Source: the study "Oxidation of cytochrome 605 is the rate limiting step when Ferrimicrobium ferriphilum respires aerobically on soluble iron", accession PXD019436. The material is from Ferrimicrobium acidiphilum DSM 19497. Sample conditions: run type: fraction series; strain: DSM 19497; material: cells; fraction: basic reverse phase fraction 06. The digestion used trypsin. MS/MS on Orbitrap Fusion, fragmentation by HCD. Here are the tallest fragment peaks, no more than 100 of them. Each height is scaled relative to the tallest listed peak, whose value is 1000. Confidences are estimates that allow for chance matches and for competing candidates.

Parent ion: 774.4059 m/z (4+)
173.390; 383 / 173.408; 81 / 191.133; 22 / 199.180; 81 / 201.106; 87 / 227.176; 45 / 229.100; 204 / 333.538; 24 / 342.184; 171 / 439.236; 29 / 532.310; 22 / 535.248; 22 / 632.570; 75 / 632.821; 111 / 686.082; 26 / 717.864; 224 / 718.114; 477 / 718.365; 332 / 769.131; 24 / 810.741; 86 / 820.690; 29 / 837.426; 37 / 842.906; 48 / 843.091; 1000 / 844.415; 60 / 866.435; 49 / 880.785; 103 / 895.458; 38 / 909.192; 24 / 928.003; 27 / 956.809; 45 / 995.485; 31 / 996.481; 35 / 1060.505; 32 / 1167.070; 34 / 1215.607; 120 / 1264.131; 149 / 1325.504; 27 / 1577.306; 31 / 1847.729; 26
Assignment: LIPMLPPTLEAELRPYQHEGFVWAMR (0.90)
Modifications: none | Elemental formula: C144H220N36O36S2 | Calculated monoisotopic mass: 3093.5932 Da | Error: +0.4 ppm | Explained intensity: 68% | Backbone bonds with an ion: 8 of 25 | Source protein: RNA polymerase-associated protein RapA (rapA, A0A0D8FVN3) | Species: Ferrimicrobium acidiphilum | Neutral mass: 3093.594 Da
What each peak is:
m/z 843.09: y21 3+
m/z 718.11: y24 4+ M+1
m/z 718.37: y24 4+ M+2
m/z 717.86: y24 4+
m/z 342.18: int IPM
m/z 1264.13: y21 2+
m/z 1215.61: y20 2+
m/z 880.79: y22 3+
m/z 810.74: y20 3+
m/z 199.18: a2
m/z 866.44: y7
m/z 956.81: y24 3+
m/z 227.18: b2
m/z 895.46: y14 2+
m/z 996.48: y8 M+1
m/z 1167.07: y19 2+
m/z 995.49: y8
m/z 439.24: int PMLP